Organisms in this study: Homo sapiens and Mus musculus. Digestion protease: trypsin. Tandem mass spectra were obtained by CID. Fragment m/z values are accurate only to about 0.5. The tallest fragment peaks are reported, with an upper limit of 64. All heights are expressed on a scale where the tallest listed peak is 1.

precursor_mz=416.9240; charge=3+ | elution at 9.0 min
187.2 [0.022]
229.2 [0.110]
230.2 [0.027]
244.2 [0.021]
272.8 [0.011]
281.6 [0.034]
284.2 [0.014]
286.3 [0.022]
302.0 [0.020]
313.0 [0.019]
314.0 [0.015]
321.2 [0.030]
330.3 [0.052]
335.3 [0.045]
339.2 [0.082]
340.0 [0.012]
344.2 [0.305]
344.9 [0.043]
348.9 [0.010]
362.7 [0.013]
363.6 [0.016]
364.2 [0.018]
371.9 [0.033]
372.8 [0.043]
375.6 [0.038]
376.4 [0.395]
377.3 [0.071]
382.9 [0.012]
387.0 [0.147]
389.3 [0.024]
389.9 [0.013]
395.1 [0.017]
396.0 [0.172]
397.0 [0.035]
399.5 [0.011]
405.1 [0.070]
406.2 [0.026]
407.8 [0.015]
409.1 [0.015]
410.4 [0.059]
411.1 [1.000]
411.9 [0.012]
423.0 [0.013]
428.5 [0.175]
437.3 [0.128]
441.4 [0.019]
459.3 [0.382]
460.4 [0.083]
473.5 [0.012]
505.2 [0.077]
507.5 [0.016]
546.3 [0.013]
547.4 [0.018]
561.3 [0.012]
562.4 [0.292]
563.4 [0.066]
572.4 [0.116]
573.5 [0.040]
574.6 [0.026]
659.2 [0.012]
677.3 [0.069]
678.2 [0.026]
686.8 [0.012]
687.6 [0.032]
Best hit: [+229.1629]-VEGGSLTK[+229.1629] [90%]
Modified residues: a TMT 6/10/11-plex tag on the N-terminus and a TMT 6/10/11-plex tag on K8; Chemical formula: C49[13C]8H99N11[15N]2O17; Precursor mass error: +0.9 ppm; Intensity explained: 54%; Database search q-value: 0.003; Source protein: protein-serine/threonine phosphatase (Ppm1a, Q9EQE3); Residues: 316-323; Residues whose order the peaks leave open: V1-G4, S5-L6
Ions assigned:
* 376.4 = y1
* 339.2 = y4 2+
* 572.4 = b4
* 387.0 = b6 2+
* 437.3 = b7 2+
* 459.3 = y2-H2O
* 428.5 = b7-H2O 2+
* 411.1 = parent-H2O 3+
* 377.3 = y1 iso1
* 460.4 = y2-H2O iso1